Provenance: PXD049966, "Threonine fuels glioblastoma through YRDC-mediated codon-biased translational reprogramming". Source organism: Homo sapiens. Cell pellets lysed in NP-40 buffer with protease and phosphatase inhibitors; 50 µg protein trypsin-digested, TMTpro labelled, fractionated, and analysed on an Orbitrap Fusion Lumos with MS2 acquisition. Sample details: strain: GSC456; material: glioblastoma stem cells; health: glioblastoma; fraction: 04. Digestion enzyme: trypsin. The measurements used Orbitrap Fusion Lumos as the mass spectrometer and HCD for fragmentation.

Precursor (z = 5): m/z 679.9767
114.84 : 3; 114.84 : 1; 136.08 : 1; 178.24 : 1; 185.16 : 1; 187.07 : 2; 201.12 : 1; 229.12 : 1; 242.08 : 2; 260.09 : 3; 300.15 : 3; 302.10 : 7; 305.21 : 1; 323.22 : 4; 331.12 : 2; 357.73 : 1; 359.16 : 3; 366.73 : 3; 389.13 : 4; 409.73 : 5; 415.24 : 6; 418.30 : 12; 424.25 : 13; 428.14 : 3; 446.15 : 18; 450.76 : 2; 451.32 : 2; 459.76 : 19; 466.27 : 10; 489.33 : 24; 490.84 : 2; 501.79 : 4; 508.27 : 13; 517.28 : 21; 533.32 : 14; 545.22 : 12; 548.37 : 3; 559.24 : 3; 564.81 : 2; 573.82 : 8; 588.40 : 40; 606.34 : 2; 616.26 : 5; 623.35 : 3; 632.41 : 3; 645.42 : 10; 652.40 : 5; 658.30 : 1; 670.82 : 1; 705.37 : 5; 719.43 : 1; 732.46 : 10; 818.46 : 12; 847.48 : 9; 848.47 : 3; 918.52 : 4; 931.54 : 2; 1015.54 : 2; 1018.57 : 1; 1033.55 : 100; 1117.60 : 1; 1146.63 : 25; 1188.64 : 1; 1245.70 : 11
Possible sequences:
1. [TMTpro]-ETAIELGYLTAEQFDEW[Oxidation]VK[TMTpro]PK[TMTpro] - unlikely, 35%
Explained peaks:
114.84 : 3 (none); 114.84 : 1 (none); 136.08 : 1 (Imm-Y); 178.24 : 1 (none); 185.16 : 1 (none); 187.07 : 2 (none); 201.12 : 1 (none); 229.12 : 1 (none); 242.08 : 2 (none); 260.09 : 3 (none); 300.15 : 3 (none); 302.10 : 7 (none); 305.21 : 1 (cleaved tag); 323.22 : 4 (none); 331.12 : 2 (none); 357.73 : 1 (none); 359.16 : 3 (none); 366.73 : 3 (none); 389.13 : 4 (none); 409.73 : 5 (none); 415.24 : 6 (none); 418.30 : 12 (none); 424.25 : 13 (none); 428.14 : 3 (none); 446.15 : 18 (none); 450.76 : 2 (none); 451.32 : 2 (y(1)); 459.76 : 19 (none); 466.27 : 10 (none); 489.33 : 24 (none); 490.84 : 2 (y(3)++); 501.79 : 4 (none); 508.27 : 13 (none); 517.28 : 21 (none); 533.32 : 14 (none); 545.22 : 12 (none); 548.37 : 3 (y(2)); 559.24 : 3 (none); 564.81 : 2 (none); 573.82 : 8 (none); 588.40 : 40 (none); 606.34 : 2 (b(3)); 616.26 : 5 (none); 623.35 : 3 (none); 632.41 : 3 (none); 645.42 : 10 (none); 652.40 : 5 (none); 658.30 : 1 (none); 670.82 : 1 (none); 705.37 : 5 (none); 719.43 : 1 (b(4)); 732.46 : 10 (none); 818.46 : 12 (none); 847.48 : 9 (none); 848.47 : 3 (b(5)); 918.52 : 4 (none); 931.54 : 2 (none); 1015.54 : 2 (none); 1018.57 : 1 (b(7)); 1033.55 : 100 (none); 1117.60 : 1 (none); 1146.63 : 25 (none); 1188.64 : 1 (none); 1245.70 : 11 (none)